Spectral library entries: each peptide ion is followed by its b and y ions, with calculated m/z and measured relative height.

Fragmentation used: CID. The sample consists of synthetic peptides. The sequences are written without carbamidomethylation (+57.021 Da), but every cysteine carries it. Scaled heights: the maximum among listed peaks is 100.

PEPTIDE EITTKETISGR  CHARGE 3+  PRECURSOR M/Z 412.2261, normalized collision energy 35
160.090/3 y3++
175.119/1 y1
216.632/15 y4++
232.140/12 y2
243.134/4 b2
267.156/11 y5++
287.166/1 b5++
319.172/100 y3
331.677/11 y6++
344.182/1 b3
351.687/1 b6++
395.725/9 y7++
432.257/31 y4
445.229/1 b4
446.248/8 y8++
458.753/3 b8++
496.772/29 y9++
502.269/1 b9++
530.780/1 b10++
533.304/17 y5
553.314/1 y10++
573.324/1 b5
662.347/1 y6
702.367/1 b6
790.442/1 y7
803.415/1 b7
916.499/1 b8

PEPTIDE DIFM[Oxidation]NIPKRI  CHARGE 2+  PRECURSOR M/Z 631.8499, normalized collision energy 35
229.118/4 b2
288.203/8 y2
313.721/1 y5++
370.742/1 y6++
376.187/6 b3
416.298/2 y3
444.260/8 y7++
488.252/1 b8++
513.351/100 y4
517.794/51 y8++
523.222/5 b4
566.303/17 b9++
574.336/29 y9++
626.435/5 y5
637.265/5 b5
740.478/17 y6
750.349/25 b6
847.402/1 b7
887.513/6 y7
975.497/1 b8
1034.582/5 y8
1131.598/1 b9

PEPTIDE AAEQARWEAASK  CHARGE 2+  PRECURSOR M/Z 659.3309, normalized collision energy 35
234.145/24 y2
272.124/3 b3
305.182/16 y3
346.174/1 y6++
376.219/46 y4
400.183/2 b4
407.204/1 b7++
424.225/1 y7++
459.743/1 y8++
471.220/7 b5
471.725/7 b8++
505.262/11 y5
507.244/18 b9++
523.773/35 y9++
542.762/6 b10++
586.278/4 b11++
588.294/25 y10++
623.812/8 y11++
627.321/27 b6
691.341/13 y6
813.400/17 b7
847.442/10 y7
918.479/16 y8
942.443/89 b8
1013.480/46 b9
1046.538/8 y9
1084.517/100 b10
1171.549/55 b11
1175.580/3 y10

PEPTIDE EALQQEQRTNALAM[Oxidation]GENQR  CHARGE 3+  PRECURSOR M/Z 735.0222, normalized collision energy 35
303.178/9 y2
314.171/2 b3
375.664/11 y6++
411.182/17 y7++
417.220/26 y3
442.230/3 b4
467.724/13 y8++
492.249/2 b8++
503.243/8 y9++
542.773/3 b9++
546.263/10 y4
560.264/4 y10++
570.288/7 b5
599.794/16 b10++
603.284/69 y5
610.788/3 y11++
635.313/77 b11++
688.839/16 y12++
691.855/33 b12++
699.331/5 b6
727.373/16 b13++
750.320/61 y6
752.868/16 y13++
800.891/37 b14++
817.389/19 y14++
821.357/100 y7
827.389/4 b7
829.402/4 b15++
881.418/33 y15++
893.923/29 b16++
934.441/36 y8
945.448/23 y16++
950.945/13 b17++
983.490/2 b8
1001.990/8 y17++
1005.478/15 y9
1014.974/11 b18++
1037.508/1 y18++
1084.538/1 b9
1119.521/3 y10
1198.581/3 b10
1220.569/1 y11
1269.618/6 b11
1382.702/4 b12
1453.739/1 b13

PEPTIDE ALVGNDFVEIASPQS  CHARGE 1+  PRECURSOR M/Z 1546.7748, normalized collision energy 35
455.261/1 b5
489.230/7 y5
570.288/10 b6
602.314/13 y6
717.357/13 b7
731.357/25 y7
816.425/25 b8
830.425/47 y8
945.468/55 b9
977.494/6 y9
1058.552/89 b10
1092.521/2 y10
1129.589/53 b11
1206.564/3 y11
1216.621/100 b12
1263.585/8 y12
1313.674/2 b13
1362.654/4 y13
1441.732/8 b14

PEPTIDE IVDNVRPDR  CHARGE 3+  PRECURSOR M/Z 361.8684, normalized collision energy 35
175.119/3 y1
194.103/1 y3++
213.160/9 b2
272.154/1 y4++
290.146/1 y2
321.688/1 y5++
328.187/1 b3
349.203/1 b6++
378.709/4 y6++
387.199/1 y3
397.730/1 b7++
436.223/100 y7++
442.230/1 b4
455.243/1 b8++
485.757/28 y8++
541.298/1 b5
543.300/1 y4
642.368/1 y5
697.399/2 b6
794.452/1 b7

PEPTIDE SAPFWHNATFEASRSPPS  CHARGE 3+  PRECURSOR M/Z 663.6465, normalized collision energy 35
203.103/5 y2
256.129/1 b3
272.148/1 y5++
300.155/20 y3
351.182/2 y7++
363.672/1 b6++
387.187/15 y4
403.198/2 b4
415.704/2 y8++
456.212/2 b8++
489.238/8 y9++
506.735/4 b9++
543.289/10 y5
575.280/5 y11++
580.270/12 b10++
589.277/11 b5
630.321/18 y6
632.302/10 y12++
644.791/51 b11++
680.309/8 b12++
700.831/2 y13++
701.358/15 y7
723.826/7 b13++
726.336/1 b6
793.871/3 y14++
801.876/71 b14++
830.400/11 y8
840.379/2 b7
845.392/100 b15++
867.405/4 y15++
893.918/22 b16++
911.416/3 b8
915.932/15 y16++
942.445/2 b17++
951.450/1 y17++
977.469/5 y9
1012.464/3 b9
1078.516/1 y10
1149.553/1 y11
1159.532/1 b10
1263.596/1 y12
1288.575/1 b11
1602.745/1 b14

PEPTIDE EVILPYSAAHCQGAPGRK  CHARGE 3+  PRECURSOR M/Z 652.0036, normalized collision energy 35
229.118/1 b2
229.148/1 y4++
293.177/1 y6++
303.214/1 y2
342.202/3 b3
357.206/1 y7++
360.235/1 y3
437.222/7 y8++
455.286/3 b4
457.288/1 y4
505.751/2 y9++
528.325/1 y5
541.270/1 y10++
541.287/1 b10++
552.339/1 b5
585.347/1 y6
620.304/9 y12++
685.332/1 b12++
701.836/1 y13++
713.405/1 y7
713.843/1 b13++
715.403/1 b6
749.361/1 b14++
750.362/100 y14++
797.888/2 b15++
802.435/1 b7
806.904/14 y15++
873.436/1 y8
873.472/1 b8
912.981/1 y17++
944.509/1 b9
1010.495/1 y9
1081.532/1 y10
1081.568/1 b10
1239.601/1 y12
1241.598/1 b11
1402.664/1 y13

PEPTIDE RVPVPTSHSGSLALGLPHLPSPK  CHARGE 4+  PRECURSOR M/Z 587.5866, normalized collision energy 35
166.102/1 y3++
177.118/1 b3++
244.166/4 y2
256.177/1 b2
259.154/1 y7+++
271.171/1 y5++
275.179/1 b5++
292.168/1 b8+++
331.198/2 y3
339.700/5 y6++
340.186/1 b10+++
353.230/1 b3
353.550/1 y10+++
369.196/1 b11+++
369.219/1 b7++
377.229/1 y11+++
388.227/29 y7++
406.891/1 b12+++
414.924/3 y12+++
428.250/11 y4
430.570/3 b13+++
437.748/9 b8++
444.769/3 y8++
452.298/10 b4
468.265/3 b14+++
473.279/7 y9++
481.264/14 b9++
487.272/4 b15+++
491.952/1 y15+++
509.775/2 b10++
524.967/2 b16+++
537.639/8 y16+++
541.334/10 y5
553.291/7 b11++
557.318/3 b17+++
565.340/7 y11++
566.649/7 y17+++
600.332/1 y18+++
603.004/12 b18+++
609.833/10 b12++
621.882/2 y12++
632.683/5 y19+++
640.699/12 b19+++
645.352/34 b13++
650.398/3 b6
665.398/1 y13++
673.050/1 b20+++
678.393/9 y6
693.909/11 y14++
701.894/24 b14++
702.060/24 b21+++
730.404/100 b15++
734.411/6 b22+++
737.425/23 y15++
737.430/23 b7
775.446/69 y7
786.946/35 b16++
805.954/5 y16++
849.470/2 y17++
874.489/1 b8
888.530/1 y8
899.994/1 y18++
904.002/1 b18++
945.552/6 y9
948.521/1 y19++
960.544/1 b19++
961.521/2 b9
1009.071/1 b20++
1018.543/1 b10
1046.581/1 y21++
1058.636/1 y10
1101.113/1 b22++
1105.575/1 b11
1129.673/1 y11
1402.780/1 b14
1459.802/1 b15
1572.886/1 b16

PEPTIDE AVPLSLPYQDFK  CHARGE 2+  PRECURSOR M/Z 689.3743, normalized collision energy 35
268.166/1 b3
294.181/2 y2
381.250/1 b4
399.195/1 y6++
409.208/1 y3
468.282/1 b5
499.253/1 y8++
537.267/1 y4
555.795/1 y9++
581.366/3 b6
604.322/100 y10++
653.856/1 y11++
678.419/1 b7
700.330/1 y5
797.383/10 y6
841.482/1 b8
910.467/2 y7
969.540/1 b9
997.499/4 y8
1084.567/1 b10
1110.583/1 y9
1207.636/2 y10
1231.636/1 b11

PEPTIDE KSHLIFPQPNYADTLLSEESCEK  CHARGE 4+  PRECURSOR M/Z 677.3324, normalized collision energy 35
216.134/1 b2
218.597/1 y3++
242.815/3 b6+++
262.113/1 y4++
275.166/2 b7+++
276.155/4 y2
290.184/1 b5++
350.203/4 b9+++
388.217/2 b10+++
391.155/7 y6++
412.245/3 b7++
434.671/8 y7++
436.186/17 y3
442.572/12 b11+++
466.251/3 b12+++
466.277/3 b4
476.274/14 b8++
491.213/18 y8++
504.593/5 b13+++
523.218/26 y4
538.275/21 b14+++
575.970/33 b15+++
579.361/19 b5
581.822/6 b10++
598.279/10 y10++
613.665/65 b16+++
642.676/57 b17+++
652.261/48 y5
655.793/33 y11++
663.354/65 b11++
685.690/3 b18+++
691.311/2 y12++
698.872/3 b12++
726.430/12 b6
728.704/20 b19+++
756.386/10 b13++
757.715/46 b20+++
772.843/6 y13++
781.303/24 y6
806.910/42 b14++
823.482/9 b7
860.076/5 y22+++
863.452/100 b15++
868.335/56 y7
878.391/10 y15++
919.994/45 b16++
942.420/7 y16++
951.541/7 b8
963.510/18 b17++
981.419/26 y8
1028.031/7 b18++
1048.594/1 b9
1064.481/3 y18++
1094.503/3 y9
1136.068/1 b20++
1177.565/3 y20++
1216.084/1 b21++
1289.610/1 y22++
1310.578/1 y11
1658.721/1 y14

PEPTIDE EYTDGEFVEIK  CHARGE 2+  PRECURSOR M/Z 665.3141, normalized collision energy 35
260.197/18 y2
293.113/7 b2
318.192/1 y5++
389.239/47 y3
394.161/2 b3
411.224/1 y7++
468.737/1 y8++
488.308/35 y4
509.188/4 b4
519.261/25 y9++
566.209/2 b5
600.793/3 y10++
635.376/100 y5
695.252/4 b6
764.419/13 y6
821.440/45 y7
842.320/3 b7
936.467/38 y8
941.389/8 b8
1037.515/41 y9
1070.431/6 b9
1183.515/6 b10
1200.578/1 y10